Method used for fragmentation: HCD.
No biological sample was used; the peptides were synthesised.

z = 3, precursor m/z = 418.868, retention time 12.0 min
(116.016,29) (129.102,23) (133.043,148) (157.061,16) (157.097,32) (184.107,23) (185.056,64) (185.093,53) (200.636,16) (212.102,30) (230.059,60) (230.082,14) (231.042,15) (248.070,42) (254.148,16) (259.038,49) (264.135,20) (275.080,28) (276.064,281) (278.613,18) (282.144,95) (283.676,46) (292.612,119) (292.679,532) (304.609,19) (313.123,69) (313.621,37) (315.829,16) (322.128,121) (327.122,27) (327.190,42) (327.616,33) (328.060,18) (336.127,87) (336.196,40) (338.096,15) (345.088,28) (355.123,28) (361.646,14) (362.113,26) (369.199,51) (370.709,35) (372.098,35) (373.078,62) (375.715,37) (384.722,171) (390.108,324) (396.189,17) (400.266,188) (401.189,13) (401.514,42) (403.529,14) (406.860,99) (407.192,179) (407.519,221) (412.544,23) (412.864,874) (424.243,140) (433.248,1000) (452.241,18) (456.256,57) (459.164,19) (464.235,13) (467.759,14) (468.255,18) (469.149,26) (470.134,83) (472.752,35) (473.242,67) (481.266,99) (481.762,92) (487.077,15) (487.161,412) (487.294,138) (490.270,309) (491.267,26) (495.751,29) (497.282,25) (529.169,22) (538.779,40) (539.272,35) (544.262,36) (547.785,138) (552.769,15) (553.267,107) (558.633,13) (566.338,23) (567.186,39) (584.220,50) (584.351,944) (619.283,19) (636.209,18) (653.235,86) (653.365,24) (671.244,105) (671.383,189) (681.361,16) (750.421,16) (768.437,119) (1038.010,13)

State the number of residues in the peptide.
Number of residues: 11.

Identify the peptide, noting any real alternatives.
C[Carbamidomethyl]DNPPSPSPRK (prob. 0.99)

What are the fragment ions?
129.102 = y1-18; 133.043 = a1; 157.097 = internal PS-28; 184.107 = internal NP-28; 185.093 = internal PS; 200.636 = y3^2+; 212.102 = internal NP; 248.070 = a2; 264.135 = internal PPS-18; 276.064 = b2; 282.144 = internal PPS; 283.676 = y5-18^2+; 292.679 = y5^2+; 327.190 = y6-18^2+; 336.196 = y6^2+; 362.113 = a3; 372.098 = b3-18; 373.078 = b3-17; 375.715 = y7-18^2+; 384.722 = y7^2+; 390.108 = b3; 396.189 = internal NPPS; 400.266 = y3; 412.864 = parent-18^3+; 424.243 = y8-18^2+; 433.248 = y8^2+; 459.164 = a4; 469.149 = b4-18; 470.134 = b4-17; 481.266 = y9-18^2+; 487.161 = b4; 487.294 = y4; 490.270 = y9^2+; 538.779 = y10-18^2+; 539.272 = y10-17^2+; 547.785 = y10^2+; 566.338 = y5-18; 567.186 = b5-17; 584.351 = y5; 653.235 = b6-18; 671.244 = b6; 671.383 = y6; 750.421 = y7-18; 768.437 = y7